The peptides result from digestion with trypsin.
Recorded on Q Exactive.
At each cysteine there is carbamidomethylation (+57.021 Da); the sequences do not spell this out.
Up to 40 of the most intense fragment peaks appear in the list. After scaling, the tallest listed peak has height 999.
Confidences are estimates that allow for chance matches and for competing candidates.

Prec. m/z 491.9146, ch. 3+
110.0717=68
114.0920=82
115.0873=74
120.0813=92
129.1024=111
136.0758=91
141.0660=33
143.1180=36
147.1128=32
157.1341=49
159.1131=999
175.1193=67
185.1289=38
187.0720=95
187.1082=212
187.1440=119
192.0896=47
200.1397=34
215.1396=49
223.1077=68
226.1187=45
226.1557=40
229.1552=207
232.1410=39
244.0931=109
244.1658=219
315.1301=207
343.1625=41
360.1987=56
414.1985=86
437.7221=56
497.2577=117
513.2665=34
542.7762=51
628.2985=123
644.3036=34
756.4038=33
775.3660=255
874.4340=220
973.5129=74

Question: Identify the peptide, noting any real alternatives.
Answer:
1. SVADQVVFMHQGR [0.99]

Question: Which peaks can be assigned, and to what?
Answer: 175.12 (y1+), 232.14 (y2+), 360.20 (y3+), 497.26 (y4+), 628.30 (y5+), 775.37 (y6+), 874.43 (y7+), 437.72 (y7++), 973.51 (y8+), 187.11 (b2+), 542.78 (y9-NH3++), 159.11 (a2+), 187.07 (internal-AD), 244.09 (internal-DQ), 315.13 (internal-ADQ), 343.16 (internal-DQV), 414.20 (internal-VADQ), 110.07 (immonium H), 120.08 (immonium F)

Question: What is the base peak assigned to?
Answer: The ion observed at m/z 159.1131 is a2+. It represents the first 2 residues (SV), charge 1+, minus CO.

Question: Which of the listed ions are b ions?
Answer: b2.

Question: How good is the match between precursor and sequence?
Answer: The calculated m/z is 491.9138, so the error is +1.7 ppm.